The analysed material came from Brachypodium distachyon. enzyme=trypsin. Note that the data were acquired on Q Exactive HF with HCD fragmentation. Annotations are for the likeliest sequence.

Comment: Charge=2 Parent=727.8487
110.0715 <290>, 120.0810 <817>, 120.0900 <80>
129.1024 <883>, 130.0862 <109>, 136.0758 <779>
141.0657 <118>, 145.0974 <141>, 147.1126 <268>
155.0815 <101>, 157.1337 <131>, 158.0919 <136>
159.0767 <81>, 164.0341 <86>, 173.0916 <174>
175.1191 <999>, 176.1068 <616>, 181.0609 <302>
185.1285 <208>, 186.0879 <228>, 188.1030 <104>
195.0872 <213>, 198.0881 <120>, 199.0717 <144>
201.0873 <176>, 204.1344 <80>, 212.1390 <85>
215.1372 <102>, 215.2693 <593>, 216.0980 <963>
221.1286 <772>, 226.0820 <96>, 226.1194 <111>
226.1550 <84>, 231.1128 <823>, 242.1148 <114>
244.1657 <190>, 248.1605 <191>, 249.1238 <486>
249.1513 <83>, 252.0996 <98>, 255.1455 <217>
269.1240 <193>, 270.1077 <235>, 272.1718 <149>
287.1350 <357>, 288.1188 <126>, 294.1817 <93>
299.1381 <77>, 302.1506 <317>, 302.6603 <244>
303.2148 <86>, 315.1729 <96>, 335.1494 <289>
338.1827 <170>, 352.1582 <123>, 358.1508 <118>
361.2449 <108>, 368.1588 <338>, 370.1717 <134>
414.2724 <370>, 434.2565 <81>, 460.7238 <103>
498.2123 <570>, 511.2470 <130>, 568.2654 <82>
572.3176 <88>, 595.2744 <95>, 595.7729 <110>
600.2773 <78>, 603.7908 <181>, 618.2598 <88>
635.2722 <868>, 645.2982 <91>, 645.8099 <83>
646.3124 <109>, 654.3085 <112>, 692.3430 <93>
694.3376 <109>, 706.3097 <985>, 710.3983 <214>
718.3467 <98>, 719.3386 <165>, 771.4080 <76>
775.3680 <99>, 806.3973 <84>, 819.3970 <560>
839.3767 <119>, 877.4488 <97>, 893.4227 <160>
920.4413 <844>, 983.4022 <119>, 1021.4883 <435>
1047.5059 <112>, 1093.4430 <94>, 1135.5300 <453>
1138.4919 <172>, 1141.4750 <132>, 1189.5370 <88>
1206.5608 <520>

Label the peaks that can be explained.
175.1191 y1+, 335.1494 y2+, 498.2123 y3+, 635.2722 y4+, 706.3097 y5+, 819.3970 y6+, 920.4413 y7+, 460.7238 y7++, 1021.4883 y8+, 511.2470 y8++, 1135.5300 y9+, 568.2654 y9++, 1206.5608 y10+, 603.7908 y10++, 654.3085 y11++, 249.1238 b2+, 158.0919 y1-NH3+, 1189.5370 y10-NH3+, 595.2744 y10-NH3++, 231.1128 b2-H2O+, 302.1506 b3-H2O+, 221.1286 a2+, 719.3386 precursor-NH3++, 145.0974 internal TA-CO, 155.0815 internal TA-H2O, 157.1337 internal LA-CO, 173.0916 internal TA, 185.1285 internal LA, 186.0879 internal AN, 188.1030 internal NT-CO, 198.0881 internal NT-H2O, 215.1372 internal TL, 216.0980 internal NT, 269.1240 internal TAN-H2O, 287.1350 internal TAN, 110.0715 imm(H), 120.0810 imm(F), 136.0758 imm(Y), 595.7729 y10-NH3++ iso1

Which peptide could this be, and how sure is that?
{"FTANTTLAHYC[Carbamidomethyl]R": "confident"}